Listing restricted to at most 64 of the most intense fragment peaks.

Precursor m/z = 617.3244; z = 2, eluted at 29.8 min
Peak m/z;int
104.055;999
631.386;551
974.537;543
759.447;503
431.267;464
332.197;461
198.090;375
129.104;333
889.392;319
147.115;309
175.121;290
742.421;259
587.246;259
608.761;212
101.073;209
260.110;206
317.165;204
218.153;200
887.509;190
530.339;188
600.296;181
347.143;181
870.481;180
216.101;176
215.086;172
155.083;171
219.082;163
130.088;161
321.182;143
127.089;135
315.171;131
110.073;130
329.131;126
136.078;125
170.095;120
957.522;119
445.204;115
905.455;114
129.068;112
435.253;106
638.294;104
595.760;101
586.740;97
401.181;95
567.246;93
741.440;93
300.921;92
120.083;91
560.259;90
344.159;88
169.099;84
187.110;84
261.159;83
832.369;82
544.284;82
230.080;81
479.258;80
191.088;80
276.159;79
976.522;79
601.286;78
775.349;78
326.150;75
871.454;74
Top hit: GAMSQQTVVNAK, 99%
Molecular formula: C50H88N16O18S
Calculated mass: 1232.6183 Da
Precursor mass error: +12.9 ppm
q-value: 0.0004
Observed mass: 1232.634 Da
Order not shown by the fragments: G1-A2
Peak identities:
a2+ 101.073
imm M 104.055
b2+ 129.068
y1-H2O+ 129.104
y1-NH3+ 130.088
y1+ 147.115
internal MS-CO 191.088
internal SQ-H2O 198.090
internal SQ 216.101
y2+ 218.153
internal MS 219.082
b3+ 260.110
y3-NH3+ 315.171
internal SQQ-H2O 326.150
b4-H2O+ 329.131
y3+ 332.197
internal SQQ 344.159
b4+ 347.143
y4+ 431.267
y8-H2O++ 435.253
y9-NH3++ 479.258
y5+ 530.339
y6+ 631.386
y7-H2O+ 741.440
y7-NH3+ 742.421
y7+ 759.447
y8-NH3+ 870.481
y8+ 887.509
y9-NH3+ 957.522
y9+ 974.537

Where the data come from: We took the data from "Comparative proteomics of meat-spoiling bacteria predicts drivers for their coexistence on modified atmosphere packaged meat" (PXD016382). Sample conditions: material: bacterial cells; medium: meat simulation medium; time: exponential growth phase. The peptides result from digestion with trypsin. MS2 spectra: HCD, acquired on Q Exactive HF-X.